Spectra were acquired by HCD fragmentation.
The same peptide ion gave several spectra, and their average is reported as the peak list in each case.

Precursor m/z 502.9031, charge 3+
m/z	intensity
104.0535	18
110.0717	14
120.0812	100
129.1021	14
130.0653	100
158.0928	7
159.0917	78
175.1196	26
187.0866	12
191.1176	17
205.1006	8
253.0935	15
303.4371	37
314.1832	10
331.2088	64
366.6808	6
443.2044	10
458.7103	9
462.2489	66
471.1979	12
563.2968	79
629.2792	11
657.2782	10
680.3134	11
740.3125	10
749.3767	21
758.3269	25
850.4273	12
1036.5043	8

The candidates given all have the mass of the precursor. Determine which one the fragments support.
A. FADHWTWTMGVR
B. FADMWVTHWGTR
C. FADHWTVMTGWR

The answer is A. The counts of b and y ions that match are 11 for A, 2 for B and 8 for C.

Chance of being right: 0.99
Annotated peaks:
- imm(M), 104.0535
- imm(H), 110.0717
- imm(F), 120.0812
- y1-NH3, 158.0928
- imm(W), 159.0917
- y1, 175.1196
- a2, 191.1176
- internal DH, 253.0935
- y3-NH3, 314.1832
- y3, 331.2088
- y6-NH3++, 366.6808
- a4, 443.2044
- y4, 462.2489
- b4, 471.1979
- y5, 563.2968
- a5, 629.2792
- b5, 657.2782
- y11++, 680.3134
- b6-H2O, 740.3125
- y6, 749.3767
- b6, 758.3269
- y7, 850.4273
- y8, 1036.5043